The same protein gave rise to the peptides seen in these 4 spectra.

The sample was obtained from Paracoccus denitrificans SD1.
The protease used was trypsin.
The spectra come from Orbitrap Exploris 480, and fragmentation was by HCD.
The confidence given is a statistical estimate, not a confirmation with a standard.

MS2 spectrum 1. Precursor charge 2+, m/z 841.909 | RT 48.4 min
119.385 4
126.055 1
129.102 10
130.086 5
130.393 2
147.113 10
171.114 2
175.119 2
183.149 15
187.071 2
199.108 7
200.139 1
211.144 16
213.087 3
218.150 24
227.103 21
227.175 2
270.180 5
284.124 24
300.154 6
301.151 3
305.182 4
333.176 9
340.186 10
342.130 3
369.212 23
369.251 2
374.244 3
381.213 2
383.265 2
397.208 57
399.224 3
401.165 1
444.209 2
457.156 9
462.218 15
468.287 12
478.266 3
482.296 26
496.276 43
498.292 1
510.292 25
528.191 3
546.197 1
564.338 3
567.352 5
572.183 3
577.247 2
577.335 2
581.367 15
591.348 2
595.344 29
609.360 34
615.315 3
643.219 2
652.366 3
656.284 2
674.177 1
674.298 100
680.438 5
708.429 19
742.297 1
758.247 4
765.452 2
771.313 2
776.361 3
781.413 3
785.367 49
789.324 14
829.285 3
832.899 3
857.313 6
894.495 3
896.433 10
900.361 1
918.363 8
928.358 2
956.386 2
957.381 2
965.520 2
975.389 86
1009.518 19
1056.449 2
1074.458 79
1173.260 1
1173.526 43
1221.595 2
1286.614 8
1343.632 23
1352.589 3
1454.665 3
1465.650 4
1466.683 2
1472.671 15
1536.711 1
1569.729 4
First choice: IPEGLVVGEDPDEDAK (firm)
Peaks accounted for: y1 (147.113), y2 (218.150), y3 (333.176), y4 (462.218), y5 (577.247), y6 (674.298), y7 (789.324), y8 (918.363), y9 (975.389), y10 (1074.458), y11 (1173.526), y12 (1286.614), y13 (1343.632), y14 (1472.671), y15 (1569.729), y15(2+) (785.367), b2 (211.144), b3 (340.186), b4 (397.208), b5 (510.292), b6 (609.360), b7 (708.429), b8 (765.452), b9 (894.495), b10 (1009.518), b12 (1221.595), b15 (1536.711), y1-H2O (129.102), y1-NH3 (130.086), y2-H2O (200.139), y4-H2O (444.209), y6-H2O (656.284), y7-H2O (771.313), y8-H2O (900.361), y9-H2O (957.381), y10-H2O (1056.449), y14-H2O (1454.665), y15-H2O(2+) (776.361), b6-H2O (591.348), a2 (183.149), a4 (369.212), a5 (482.296), a6 (581.367), a7 (680.438), p-H2O(2+) (832.899), internal-GL (171.114), internal-EG (187.071), internal-PE-CO (199.108), internal-DP (213.087), internal-PE (227.103), internal-GLV (270.180), internal-PEG (284.124), internal-EGL (300.154), internal-EDP (342.130), internal-GLVV (369.251), internal-EGLV (399.224), internal-VGED (401.165), internal-EDPD (457.156), internal-PEGLV (496.276), internal-PDEDA (528.191), internal-PEGLVV (595.344)

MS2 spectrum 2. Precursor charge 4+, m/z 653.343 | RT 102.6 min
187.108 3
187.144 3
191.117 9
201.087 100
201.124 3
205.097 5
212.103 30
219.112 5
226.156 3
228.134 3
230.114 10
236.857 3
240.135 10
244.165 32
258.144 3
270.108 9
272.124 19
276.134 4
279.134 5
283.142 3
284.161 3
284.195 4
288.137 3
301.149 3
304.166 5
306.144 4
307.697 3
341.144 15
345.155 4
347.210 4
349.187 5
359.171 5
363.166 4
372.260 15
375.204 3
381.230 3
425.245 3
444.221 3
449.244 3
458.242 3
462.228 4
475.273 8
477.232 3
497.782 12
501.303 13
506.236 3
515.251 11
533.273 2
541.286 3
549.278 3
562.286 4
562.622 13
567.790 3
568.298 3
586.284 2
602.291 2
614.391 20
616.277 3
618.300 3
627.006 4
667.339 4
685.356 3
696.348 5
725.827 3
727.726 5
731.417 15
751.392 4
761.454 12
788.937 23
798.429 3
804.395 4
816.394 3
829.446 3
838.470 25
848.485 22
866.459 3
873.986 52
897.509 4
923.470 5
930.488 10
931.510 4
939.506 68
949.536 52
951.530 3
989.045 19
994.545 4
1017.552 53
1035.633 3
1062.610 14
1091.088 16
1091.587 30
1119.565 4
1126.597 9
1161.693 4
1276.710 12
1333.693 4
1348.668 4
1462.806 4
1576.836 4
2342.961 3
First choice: AEASAFGVMAVDGKDVITSFLEKPK (firm)
Peaks accounted for: y2 (244.165), y3 (372.260), y4 (501.303), y5 (614.391), y5(2+) (307.697), y6 (761.454), y6(2+) (381.230), y7 (848.485), y8 (949.536), y8(2+) (475.273), y9 (1062.610), y10 (1161.693), y11 (1276.710), y13(2+) (731.417), y14 (1576.836), y14(2+) (788.937), y15(2+) (838.470), y16(2+) (873.986), y17(2+) (939.506), y18(2+) (989.045), y19(2+) (1017.552), y20(2+) (1091.088), y20(3+) (727.726), y21(2+) (1126.597), y21(3+) (751.392), b2 (201.087), b3 (272.124), y2-H2O (226.156), y8-H2O (931.510), y15-H2O(2+) (829.446), y17-H2O(2+) (930.488), b4-H2O (341.144), b7-H2O (616.277), internal-AF-CO (191.117), internal-FG (205.097), internal-ASA-H2O (212.103), internal-AF (219.112), internal-ASA (230.114), internal-EK-H2O (240.135), internal-EK (258.144), internal-AFG (276.134), internal-GVM (288.137), internal-DGK (301.149), internal-FGV (304.166), internal-SAF (306.144), internal-SAFG (363.166), internal-AFGV (375.204), internal-SFLE (477.232), y20(2+)+i (1091.587)

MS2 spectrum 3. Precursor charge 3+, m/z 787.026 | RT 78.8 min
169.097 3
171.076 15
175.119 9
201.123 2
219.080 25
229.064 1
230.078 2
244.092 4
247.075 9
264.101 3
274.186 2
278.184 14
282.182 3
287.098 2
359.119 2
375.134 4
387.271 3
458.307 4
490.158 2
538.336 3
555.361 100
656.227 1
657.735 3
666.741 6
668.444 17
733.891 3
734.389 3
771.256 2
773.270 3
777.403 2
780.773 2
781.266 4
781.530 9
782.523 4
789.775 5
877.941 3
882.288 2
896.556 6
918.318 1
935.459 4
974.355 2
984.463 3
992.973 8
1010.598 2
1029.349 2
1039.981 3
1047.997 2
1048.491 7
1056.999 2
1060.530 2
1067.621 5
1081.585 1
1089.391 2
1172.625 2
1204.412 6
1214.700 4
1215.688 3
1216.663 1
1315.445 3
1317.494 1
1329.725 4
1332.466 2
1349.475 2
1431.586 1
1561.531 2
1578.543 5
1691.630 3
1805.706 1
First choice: DMQDDNSSHDFGNDLIPAIVR (firm)
Peaks accounted for: y1 (175.119), y2 (274.186), y3 (387.271), y4 (458.307), y5 (555.361), y5(2+) (278.184), y6 (668.444), y7 (781.530), y8 (896.556), y9 (1010.598), y10 (1067.621), y11 (1214.700), y12 (1329.725), y13(2+) (733.891), y14(2+) (777.403), y16(2+) (877.941), y17(2+) (935.459), y18(2+) (992.973), y19(2+) (1056.999), b2 (247.075), b3 (375.134), b4 (490.158), b12 (1349.475), b14 (1578.543), b14(2+) (789.775), b15 (1691.630), y5-NH3 (538.336), y18-NH3(2+) (984.463), y19-H2O(2+) (1047.997), y19-NH3(2+) (1048.491), b2-H2O (229.064), b14-H2O(2+) (780.773), b14-NH3(2+) (781.266), a2 (219.080), internal-PA (169.097), internal-DN (230.078), internal-QD (244.092), internal-IPA (282.182), internal-GND (287.098), internal-QDD (359.119), y13(2+)+i (734.389)

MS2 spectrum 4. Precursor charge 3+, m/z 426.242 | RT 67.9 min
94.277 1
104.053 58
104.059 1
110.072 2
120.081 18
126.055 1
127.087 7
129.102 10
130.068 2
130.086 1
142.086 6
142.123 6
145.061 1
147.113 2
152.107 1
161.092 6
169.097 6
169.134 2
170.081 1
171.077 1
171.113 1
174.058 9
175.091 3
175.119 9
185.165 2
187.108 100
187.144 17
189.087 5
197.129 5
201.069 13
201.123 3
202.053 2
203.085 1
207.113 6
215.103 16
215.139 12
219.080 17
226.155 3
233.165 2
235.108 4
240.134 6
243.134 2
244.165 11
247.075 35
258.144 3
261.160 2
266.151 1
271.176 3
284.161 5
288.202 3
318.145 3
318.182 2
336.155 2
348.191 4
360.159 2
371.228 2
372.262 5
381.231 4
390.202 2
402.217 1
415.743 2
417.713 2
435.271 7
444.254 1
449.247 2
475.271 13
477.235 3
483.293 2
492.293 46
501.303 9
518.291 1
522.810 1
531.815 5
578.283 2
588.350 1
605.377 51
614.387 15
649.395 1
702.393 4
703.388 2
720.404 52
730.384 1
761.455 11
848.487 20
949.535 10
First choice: DVITSFLEKPK (firm)
Peaks accounted for: y1 (147.113), y2 (244.165), y3 (372.262), y4 (501.303), y5 (614.387), y6 (761.455), y6(2+) (381.231), y7 (848.487), y8 (949.535), y8(2+) (475.271), y9(2+) (531.815), b2 (215.103), y1-H2O (129.102), y1-NH3 (130.086), y2-H2O (226.155), y4-H2O (483.293), y7-H2O(2+) (415.743), y9-H2O(2+) (522.810), a2 (187.108), internal-TSF-H2O (318.145), internal-TSF (336.155), internal-SFL (348.191), internal-LEK (371.228), internal-FLE (390.202), internal-SFLE (477.235), F immonium (120.081)
Likely co-fragmented peptide: MDLGFLR/2 at m/z 426.23, with y1 (175.119), b2 (247.075), y2 (288.202), b3 (360.159), y3 (435.271), y4 (492.293), y5 (605.377), y6 (720.404)

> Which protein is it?
Glucose-1-phosphate adenylyltransferase (glgC, A1BAE7).

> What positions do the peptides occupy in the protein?
AEASAFGVMAVDGKDVITSFLEKPK (165-189), DVITSFLEKPK (179-189), DMQDDNSSHDFGNDLIPAIVR (222-242), IPEGLVVGEDPDEDAK (381-396).

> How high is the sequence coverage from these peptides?
They cover 15% of the protein, 62 of its 420 residues.